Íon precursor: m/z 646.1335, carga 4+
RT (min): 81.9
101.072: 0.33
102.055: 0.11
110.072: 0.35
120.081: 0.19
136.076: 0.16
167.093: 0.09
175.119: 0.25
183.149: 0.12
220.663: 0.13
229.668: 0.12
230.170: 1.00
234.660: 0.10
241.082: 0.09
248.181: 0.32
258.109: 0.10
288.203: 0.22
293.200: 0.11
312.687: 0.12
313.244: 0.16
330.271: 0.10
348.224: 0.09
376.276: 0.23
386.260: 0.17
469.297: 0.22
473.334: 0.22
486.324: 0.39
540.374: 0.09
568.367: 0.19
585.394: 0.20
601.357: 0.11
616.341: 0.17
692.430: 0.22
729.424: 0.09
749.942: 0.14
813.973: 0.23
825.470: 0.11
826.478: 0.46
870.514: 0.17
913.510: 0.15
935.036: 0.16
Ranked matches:
* QK(+229.16)VQELQDK(+229.16)LSPLAQELR (99%)
PTMs: a TMT 6/10/11-plex tag on K2 and a TMT 6/10/11-plex tag on K9; Formula: C108[13C]8H199N29[15N]2O34; Explained intensity: 65%; Backbone bonds with an ion: 13 of 17; Order not shown by the fragments: Q1-K2, K9-L10, A14-E16
Matched peaks:
101.072: 0.33 a(1)
102.055: 0.11 imm E
110.072: 0.35 unknown
120.081: 0.19 unknown
136.076: 0.16 unknown
167.093: 0.09 unknown
175.119: 0.25 y(1)
183.149: 0.12 unknown
220.663: 0.13 unknown
229.668: 0.12 unknown
230.170: 1.00 intact tag
234.660: 0.10 b(2)-H2O^2+
241.082: 0.09 unknown
248.181: 0.32 unknown
258.109: 0.10 internal-QE
288.203: 0.22 y(2)
293.200: 0.11 b(3)^2+
312.687: 0.12 unknown
313.244: 0.16 unknown
330.271: 0.10 unknown
348.224: 0.09 b(4)-H2O^2+
376.276: 0.23 unknown
386.260: 0.17 unknown
469.297: 0.22 b(2)-NH3
473.334: 0.22 unknown
486.324: 0.39 b(2)
540.374: 0.09 unknown
568.367: 0.19 b(3)-NH3
585.394: 0.20 b(3)
601.357: 0.11 unknown
616.341: 0.17 y(5)
692.430: 0.22 y(10)^2+
729.424: 0.09 y(6)
749.942: 0.14 y(11)^2+
813.973: 0.23 y(12)^2+
825.470: 0.11 b(5)-NH3
826.478: 0.46 y(7)
870.514: 0.17 y(13)^2+
913.510: 0.15 y(8)
935.036: 0.16 y(14)^2+

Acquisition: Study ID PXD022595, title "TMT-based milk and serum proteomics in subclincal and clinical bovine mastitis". The material is from Bos taurus. The sample: material: serum. The peptides result from digestion with trypsin. Instrument | Q Exactive.